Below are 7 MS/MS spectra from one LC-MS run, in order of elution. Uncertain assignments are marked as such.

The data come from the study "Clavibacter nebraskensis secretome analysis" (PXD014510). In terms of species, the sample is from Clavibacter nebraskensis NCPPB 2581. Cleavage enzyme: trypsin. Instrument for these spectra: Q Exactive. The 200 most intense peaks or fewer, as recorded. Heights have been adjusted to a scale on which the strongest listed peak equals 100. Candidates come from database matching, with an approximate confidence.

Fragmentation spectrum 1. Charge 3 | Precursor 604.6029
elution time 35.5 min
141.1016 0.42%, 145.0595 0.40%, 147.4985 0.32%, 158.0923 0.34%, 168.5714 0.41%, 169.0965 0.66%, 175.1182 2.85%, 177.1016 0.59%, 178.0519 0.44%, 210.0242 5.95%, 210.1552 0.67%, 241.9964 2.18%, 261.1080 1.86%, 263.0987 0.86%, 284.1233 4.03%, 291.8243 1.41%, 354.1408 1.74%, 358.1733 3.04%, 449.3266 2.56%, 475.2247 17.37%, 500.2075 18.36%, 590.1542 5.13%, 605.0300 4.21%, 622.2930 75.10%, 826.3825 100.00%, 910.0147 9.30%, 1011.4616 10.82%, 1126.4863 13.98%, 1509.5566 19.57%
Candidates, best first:
1. SGSGTQPADGQGFFNADR [0.90]
Mods: none; Molecular formula: C75H110N24O29; Bond coverage: 7 of 17; Species: Clavibacter nebraskensis; Precursor neutral mass: 1810.787 Da; Order not fixed by the main ion series: S1-G2, S3-A8, G10-Q11, G12-F13, N15-D17
Peak identities: y1 (175.12), y4 (475.22), y5 (622.29), y7 (826.38), y9 (1011.46), y10 (1126.49), b2 (145.06), y1-NH3 (158.09), b6-H2O (500.21), internal PA-CO (141.10), internal PA (169.10), internal PAD (284.12)

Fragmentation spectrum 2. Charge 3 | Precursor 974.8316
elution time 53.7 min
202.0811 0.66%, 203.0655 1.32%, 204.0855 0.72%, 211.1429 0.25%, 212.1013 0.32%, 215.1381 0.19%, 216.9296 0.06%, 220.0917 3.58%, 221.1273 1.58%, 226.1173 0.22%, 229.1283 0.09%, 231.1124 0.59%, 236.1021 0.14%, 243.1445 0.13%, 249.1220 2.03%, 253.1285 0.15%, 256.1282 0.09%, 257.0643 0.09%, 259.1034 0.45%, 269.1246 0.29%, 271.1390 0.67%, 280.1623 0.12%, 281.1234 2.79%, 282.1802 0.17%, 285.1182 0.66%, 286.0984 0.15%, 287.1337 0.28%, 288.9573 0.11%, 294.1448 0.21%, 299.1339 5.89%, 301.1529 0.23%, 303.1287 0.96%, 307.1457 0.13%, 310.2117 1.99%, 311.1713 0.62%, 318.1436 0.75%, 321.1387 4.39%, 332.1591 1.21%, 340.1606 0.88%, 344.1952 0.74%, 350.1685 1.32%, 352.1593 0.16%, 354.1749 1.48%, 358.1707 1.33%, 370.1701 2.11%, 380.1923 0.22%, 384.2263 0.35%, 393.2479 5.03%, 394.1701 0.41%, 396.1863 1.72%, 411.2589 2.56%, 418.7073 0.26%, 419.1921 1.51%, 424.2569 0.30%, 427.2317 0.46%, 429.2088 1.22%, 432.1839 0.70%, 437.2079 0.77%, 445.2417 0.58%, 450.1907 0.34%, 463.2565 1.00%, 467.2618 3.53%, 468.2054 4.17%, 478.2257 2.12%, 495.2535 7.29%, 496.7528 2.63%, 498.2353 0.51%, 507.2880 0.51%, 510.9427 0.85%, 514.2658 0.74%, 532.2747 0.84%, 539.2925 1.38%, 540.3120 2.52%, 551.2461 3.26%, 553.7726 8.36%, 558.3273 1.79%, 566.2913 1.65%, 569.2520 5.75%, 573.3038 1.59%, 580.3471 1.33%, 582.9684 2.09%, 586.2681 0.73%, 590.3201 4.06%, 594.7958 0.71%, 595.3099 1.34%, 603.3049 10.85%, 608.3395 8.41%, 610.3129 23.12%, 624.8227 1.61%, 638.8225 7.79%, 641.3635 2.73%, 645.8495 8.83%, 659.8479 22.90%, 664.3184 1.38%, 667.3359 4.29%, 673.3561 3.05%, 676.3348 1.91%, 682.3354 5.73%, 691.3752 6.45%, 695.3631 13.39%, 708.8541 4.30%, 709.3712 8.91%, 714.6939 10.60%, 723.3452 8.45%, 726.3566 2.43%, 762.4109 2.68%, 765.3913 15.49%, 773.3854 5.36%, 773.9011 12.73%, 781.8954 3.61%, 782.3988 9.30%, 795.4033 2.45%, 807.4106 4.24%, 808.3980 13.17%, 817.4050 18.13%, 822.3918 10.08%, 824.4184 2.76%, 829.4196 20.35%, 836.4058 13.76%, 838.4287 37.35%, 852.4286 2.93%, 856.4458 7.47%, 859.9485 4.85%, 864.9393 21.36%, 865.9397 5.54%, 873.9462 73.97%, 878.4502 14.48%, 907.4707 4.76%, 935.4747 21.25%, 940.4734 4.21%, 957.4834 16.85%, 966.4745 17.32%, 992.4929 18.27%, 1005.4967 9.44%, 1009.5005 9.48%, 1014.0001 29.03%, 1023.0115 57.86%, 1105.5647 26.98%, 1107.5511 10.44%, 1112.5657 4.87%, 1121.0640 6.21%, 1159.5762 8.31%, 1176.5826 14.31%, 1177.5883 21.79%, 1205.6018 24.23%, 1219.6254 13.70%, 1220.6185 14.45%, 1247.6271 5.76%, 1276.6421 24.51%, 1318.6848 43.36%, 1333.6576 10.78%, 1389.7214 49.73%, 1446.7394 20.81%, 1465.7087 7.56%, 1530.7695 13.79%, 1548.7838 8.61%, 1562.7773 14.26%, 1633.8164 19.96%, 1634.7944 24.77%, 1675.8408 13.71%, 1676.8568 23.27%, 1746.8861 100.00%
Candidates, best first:
1. IPAGQTMHVGLNVAGTQAPSNPVLTFTSN [0.98]
Mods: none; Molecular formula: C127H204N36O41S; Bond coverage: 20 of 28; Species: Clavibacter nebraskensis; Precursor neutral mass: 2921.473 Da; Order not fixed by the main ion series: I1-P2, G4-Q5, T6-M7, T16-Q17, P19-N21, P22-V23, S28-N29
Peak identities: y2 (220.09), y3 (321.14), y4 (468.21), y5 (569.25), y6 (682.34), y8 (878.45), y11 (1176.58), y12 (1247.63), y22^2+ (1112.57), b2 (211.14), b3 (282.18), b5 (467.26), b8 (836.41), b8^2+ (418.71), b9 (935.47), b10 (992.49), b10^2+ (496.75), b11 (1105.56), b12 (1219.63), b12^2+ (610.31), b13 (1318.68), b13^2+ (659.85), b14 (1389.72), b14^2+ (695.36), b15 (1446.74), b17 (1675.84), b17^2+ (838.43), b18 (1746.89), b18^2+ (873.95), b21^2+ (1023.01), b23^2+ (1121.06), y2-H2O (202.08), y2-NH3 (203.07), y3-H2O (303.13), y4-H2O (450.19), y5-H2O (551.25), y6-H2O (664.32), b16-NH3 (1530.77), b16-H2O^2+ (765.39), b17-H2O^2+ (829.42), b18-H2O^2+ (864.94), b20-NH3^2+ (957.48), b21-H2O^2+ (1014.00), a9 (907.47), internal NP (212.10), internal LT (215.14), internal TF-CO (221.13), internal PAG (226.12), internal TF-H2O (231.11), internal TF (249.12), internal APS (256.13), internal GQT-H2O (269.12), internal PSN-H2O (281.12), internal GQT (287.13), internal PSN (299.13), internal PVL (310.21), internal NPV (311.17), internal TFT-H2O (332.16), internal TFT (350.17), internal PAGQ (354.17), internal AGQT (358.17), internal APSN (370.17), internal PSNP (396.19), internal PVLT (411.26), internal PSNPV (495.25), internal PVLTF (558.33), internal PSNPVL (608.34), b12 M+1 (1220.62), b17 M+1 (1676.86)

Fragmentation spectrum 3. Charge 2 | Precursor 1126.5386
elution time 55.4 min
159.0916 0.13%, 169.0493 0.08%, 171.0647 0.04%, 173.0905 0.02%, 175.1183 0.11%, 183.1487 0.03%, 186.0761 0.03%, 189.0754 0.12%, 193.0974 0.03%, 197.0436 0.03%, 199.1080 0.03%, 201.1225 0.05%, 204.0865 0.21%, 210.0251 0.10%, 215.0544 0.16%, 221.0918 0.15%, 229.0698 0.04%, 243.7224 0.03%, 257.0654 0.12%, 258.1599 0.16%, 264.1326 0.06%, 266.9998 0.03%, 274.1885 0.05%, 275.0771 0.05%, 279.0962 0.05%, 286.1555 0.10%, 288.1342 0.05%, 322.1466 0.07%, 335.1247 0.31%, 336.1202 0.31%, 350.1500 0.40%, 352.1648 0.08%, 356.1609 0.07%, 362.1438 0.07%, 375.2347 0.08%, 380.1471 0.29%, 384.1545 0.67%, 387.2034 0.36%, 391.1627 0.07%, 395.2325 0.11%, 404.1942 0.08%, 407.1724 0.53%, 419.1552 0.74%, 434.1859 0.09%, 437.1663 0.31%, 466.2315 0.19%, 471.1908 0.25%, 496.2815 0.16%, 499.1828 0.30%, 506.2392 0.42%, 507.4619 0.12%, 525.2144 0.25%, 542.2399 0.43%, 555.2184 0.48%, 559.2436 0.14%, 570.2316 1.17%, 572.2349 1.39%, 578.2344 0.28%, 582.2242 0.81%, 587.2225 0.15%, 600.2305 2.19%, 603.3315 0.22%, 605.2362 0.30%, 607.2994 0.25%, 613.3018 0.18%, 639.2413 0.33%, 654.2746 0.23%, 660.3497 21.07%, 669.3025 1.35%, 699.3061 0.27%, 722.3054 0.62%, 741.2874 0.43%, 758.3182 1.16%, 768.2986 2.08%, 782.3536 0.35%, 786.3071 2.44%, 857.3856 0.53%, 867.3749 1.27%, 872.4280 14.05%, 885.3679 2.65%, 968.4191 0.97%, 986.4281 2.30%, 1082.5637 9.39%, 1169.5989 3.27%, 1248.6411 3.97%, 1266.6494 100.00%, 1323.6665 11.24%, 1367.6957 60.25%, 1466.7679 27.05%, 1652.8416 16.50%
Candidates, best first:
1. TDYGYWVTPSPIPDGPMTVR [0.90]
Mods: none; Molecular formula: C103H150N24O31S; Bond coverage: 14 of 19; Species: Clavibacter nebraskensis; Precursor neutral mass: 2251.063 Da; Order not fixed by the main ion series: T1-Y3, P11-I12, P13-D14, P16-M17
Peak identities: y1 (175.12), y2 (274.19), y3 (375.23), y5 (603.33), y6 (660.35), y8 (872.43), y10 (1082.56), y11 (1169.60), y12 (1266.65), y13 (1367.70), y14 (1466.77), y15 (1652.84), b3 (380.15), b4 (437.17), b5 (600.23), b6 (786.31), b7 (885.37), b8 (986.43), y12-H2O (1248.64), b4-H2O (419.16), b5-H2O (582.22), b6-H2O (768.30), b7-H2O (867.37), b8-H2O (968.42), a5 (572.23), a6 (758.32), a7 (857.39), internal YG-CO (193.10), internal TP (199.11), internal VT (201.12), internal YG (221.09), internal WV-CO (258.16), internal DY (279.10), internal WV (286.16), internal DYG (336.12), internal YW (350.15), internal YGY (384.15), internal WVT (387.20), internal GYW (407.17), internal DYGY (499.18), internal GYWV (506.24), internal YGYW (570.23), imm W (159.09)

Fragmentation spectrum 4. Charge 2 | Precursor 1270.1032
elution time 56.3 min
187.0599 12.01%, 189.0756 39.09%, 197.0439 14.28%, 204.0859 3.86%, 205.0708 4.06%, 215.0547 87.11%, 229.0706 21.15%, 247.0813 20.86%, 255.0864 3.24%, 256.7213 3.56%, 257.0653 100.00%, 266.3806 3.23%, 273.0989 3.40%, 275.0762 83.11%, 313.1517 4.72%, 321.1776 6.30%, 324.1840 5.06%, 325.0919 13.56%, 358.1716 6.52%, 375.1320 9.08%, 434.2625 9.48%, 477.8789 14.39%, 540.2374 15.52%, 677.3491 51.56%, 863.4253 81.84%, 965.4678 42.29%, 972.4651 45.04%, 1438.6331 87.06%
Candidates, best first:
1. QSAAQAGFNLIDSNSATWGADLSSK [0.90]
Mods: none; Molecular formula: C108H167N31O40; Bond coverage: 6 of 24; Species: Clavibacter nebraskensis; Precursor neutral mass: 2538.192 Da; Order not fixed by the main ion series: Q1-A4, Q5-I11, D12-T17, G19-D21, S23-K25
Peak identities: y3 (321.18), y4 (434.26), y7 (677.35), y8 (863.43), y14 (1438.63), b4 (358.17), b6-NH3 (540.24)

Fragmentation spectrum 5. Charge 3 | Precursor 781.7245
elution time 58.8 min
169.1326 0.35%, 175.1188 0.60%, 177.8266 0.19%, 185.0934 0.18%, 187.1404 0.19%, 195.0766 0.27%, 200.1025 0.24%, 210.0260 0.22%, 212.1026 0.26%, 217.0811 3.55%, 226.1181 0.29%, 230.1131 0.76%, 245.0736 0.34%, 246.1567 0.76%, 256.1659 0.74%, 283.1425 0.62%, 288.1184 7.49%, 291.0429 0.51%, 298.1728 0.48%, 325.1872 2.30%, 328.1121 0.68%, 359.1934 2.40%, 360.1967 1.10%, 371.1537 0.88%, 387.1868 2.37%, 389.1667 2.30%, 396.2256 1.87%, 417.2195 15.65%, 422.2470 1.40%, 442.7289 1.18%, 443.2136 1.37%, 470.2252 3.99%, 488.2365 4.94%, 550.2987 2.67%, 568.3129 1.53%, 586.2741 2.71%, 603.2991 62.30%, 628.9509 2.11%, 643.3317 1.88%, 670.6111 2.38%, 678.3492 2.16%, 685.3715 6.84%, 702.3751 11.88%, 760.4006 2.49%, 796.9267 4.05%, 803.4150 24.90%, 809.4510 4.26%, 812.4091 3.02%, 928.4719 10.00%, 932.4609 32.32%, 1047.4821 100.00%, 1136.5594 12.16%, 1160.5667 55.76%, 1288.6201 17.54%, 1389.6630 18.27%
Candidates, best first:
1. TDAVTPVGAAATQIDETVWGNAR [0.99]
Mods: none; Molecular formula: C100H159N29O36; Bond coverage: 16 of 22; Species: Clavibacter nebraskensis; Precursor neutral mass: 2342.152 Da; Order not fixed by the main ion series: T1-D2, P6-A9, G20-N21
Peak identities: y1 (175.12), y2 (246.16), y4 (417.22), y5 (603.30), y6 (702.38), y7 (803.42), y8 (932.46), y9 (1047.48), y10 (1160.57), y11 (1288.62), y12 (1389.66), y18^2+ (928.47), b2 (217.08), b3 (288.12), b4 (387.19), b5 (488.24), b9 (812.41), y5-NH3 (586.27), b5-H2O (470.23), a4 (359.19), internal GAA (200.10), internal TQ-H2O (212.10), internal TQ (230.11), internal VTP (298.17), internal PVGA (325.19), internal PVGAA (396.23), a4 M+1 (360.20)

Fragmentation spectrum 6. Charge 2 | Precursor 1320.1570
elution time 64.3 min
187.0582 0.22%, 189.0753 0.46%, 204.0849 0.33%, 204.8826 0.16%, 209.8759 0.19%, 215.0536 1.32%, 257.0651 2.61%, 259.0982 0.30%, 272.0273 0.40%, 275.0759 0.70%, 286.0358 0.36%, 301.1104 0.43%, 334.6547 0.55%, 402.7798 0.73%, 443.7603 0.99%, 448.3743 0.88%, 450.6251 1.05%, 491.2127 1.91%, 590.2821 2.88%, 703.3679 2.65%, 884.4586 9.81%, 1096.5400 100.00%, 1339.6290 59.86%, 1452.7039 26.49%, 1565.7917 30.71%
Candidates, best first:
1. LADNAPTYEVLLGADPDFVTASFGR [0.60]
Precursor neutral mass: 2638.299 Da
Peak identities: y8 (884.46), y10 (1096.54), y13 (1339.63), y14 (1452.70), y15 (1565.79), internal PTYE (491.21), internal PTYEV (590.28), internal PTYEVL (703.37)

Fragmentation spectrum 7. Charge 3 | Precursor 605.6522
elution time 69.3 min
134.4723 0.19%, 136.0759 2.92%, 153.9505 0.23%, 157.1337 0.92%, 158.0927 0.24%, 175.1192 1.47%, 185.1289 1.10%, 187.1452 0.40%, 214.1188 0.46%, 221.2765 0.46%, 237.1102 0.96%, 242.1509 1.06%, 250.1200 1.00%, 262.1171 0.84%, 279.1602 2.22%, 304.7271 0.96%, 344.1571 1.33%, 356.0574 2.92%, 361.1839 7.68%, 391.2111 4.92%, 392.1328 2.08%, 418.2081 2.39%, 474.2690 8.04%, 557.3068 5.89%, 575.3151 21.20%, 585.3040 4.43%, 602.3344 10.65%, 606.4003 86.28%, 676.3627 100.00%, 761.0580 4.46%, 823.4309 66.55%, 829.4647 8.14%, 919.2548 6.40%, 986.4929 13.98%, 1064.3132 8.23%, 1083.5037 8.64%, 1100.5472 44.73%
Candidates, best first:
1. IAGFNVLNYFTTLGER [0.99]
Mods: none; Molecular formula: C84H127N21O24; Bond coverage: 11 of 15; Species: Clavibacter nebraskensis; Precursor neutral mass: 1813.935 Da; Order not fixed by the main ion series: I1-A2, F4-V6, G14-E15
Peak identities: y1 (175.12), y3 (361.18), y4 (474.27), y5 (575.32), y6 (676.36), y7 (823.43), y8 (986.49), y9 (1100.55), b2 (185.13), b3 (242.15), b6 (602.33), b8 (829.46), y1-NH3 (158.09), y3-NH3 (344.16), y5-H2O (557.31), y5-H2O^2+ (279.16), y9-NH3 (1083.50), b6-NH3 (585.30), a2 (157.13), internal NV (214.12), internal FN (262.12), internal GFNV (418.21), imm Y (136.08)